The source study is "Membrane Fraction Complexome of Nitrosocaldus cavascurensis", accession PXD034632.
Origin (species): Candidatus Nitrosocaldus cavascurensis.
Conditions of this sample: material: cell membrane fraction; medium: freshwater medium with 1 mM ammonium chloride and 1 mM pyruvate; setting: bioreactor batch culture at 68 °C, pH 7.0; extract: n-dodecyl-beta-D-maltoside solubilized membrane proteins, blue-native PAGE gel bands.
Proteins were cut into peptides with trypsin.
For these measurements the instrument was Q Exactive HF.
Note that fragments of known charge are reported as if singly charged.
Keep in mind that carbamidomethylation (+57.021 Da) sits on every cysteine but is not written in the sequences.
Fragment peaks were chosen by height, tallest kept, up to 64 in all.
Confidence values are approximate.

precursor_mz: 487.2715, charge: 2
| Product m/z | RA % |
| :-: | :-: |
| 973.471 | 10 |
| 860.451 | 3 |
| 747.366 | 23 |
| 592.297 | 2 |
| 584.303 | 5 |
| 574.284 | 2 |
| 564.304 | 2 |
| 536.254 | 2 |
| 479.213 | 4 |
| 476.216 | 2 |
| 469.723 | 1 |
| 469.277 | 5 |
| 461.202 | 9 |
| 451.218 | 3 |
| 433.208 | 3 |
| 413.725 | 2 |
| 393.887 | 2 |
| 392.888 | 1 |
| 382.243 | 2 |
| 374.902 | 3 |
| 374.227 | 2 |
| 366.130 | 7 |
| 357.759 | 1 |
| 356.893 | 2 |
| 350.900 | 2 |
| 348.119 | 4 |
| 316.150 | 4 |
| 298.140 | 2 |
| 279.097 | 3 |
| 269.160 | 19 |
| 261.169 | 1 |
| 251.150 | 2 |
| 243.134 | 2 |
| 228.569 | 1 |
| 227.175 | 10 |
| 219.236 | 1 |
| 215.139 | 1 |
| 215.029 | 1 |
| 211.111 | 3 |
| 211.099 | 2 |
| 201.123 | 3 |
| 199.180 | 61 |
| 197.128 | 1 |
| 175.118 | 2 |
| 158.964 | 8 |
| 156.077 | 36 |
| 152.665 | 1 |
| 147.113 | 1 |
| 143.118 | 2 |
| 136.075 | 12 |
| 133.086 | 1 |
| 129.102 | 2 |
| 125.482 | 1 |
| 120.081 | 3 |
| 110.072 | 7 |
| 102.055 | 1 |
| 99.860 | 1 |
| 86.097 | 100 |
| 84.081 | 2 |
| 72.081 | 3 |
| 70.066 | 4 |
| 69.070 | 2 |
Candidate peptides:
1) LIYDSIIH [0.99]
Elemental formula: C46H72N10O13 | Precursor mass error: +0.4 ppm | Explained intensity: 77% | Cleavages seen: 7 of 7 | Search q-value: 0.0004
Marked peaks: 86.097 [immonium L/I] | 110.072 [immonium H] | 136.075 [immonium Y] | 156.077 [y1] | 199.180 [a2] | 201.123 [internal SI] | 227.175 [b2] | 251.150 [y2-H2O] | 269.160 [y2] | 279.097 [internal YD] | 298.140 [internal DSI-H2O] | 316.150 [internal DSI] | 348.119 [internal YDS-H2O] | 366.130 [internal YDS] | 382.243 [y3] | 469.277 [y4] | 479.213 [internal IYDS] | 564.304 [a5] | 574.284 [b5-H2O] | 584.303 [y5] | 592.297 [b5] | 747.366 [y6] | 860.451 [y7]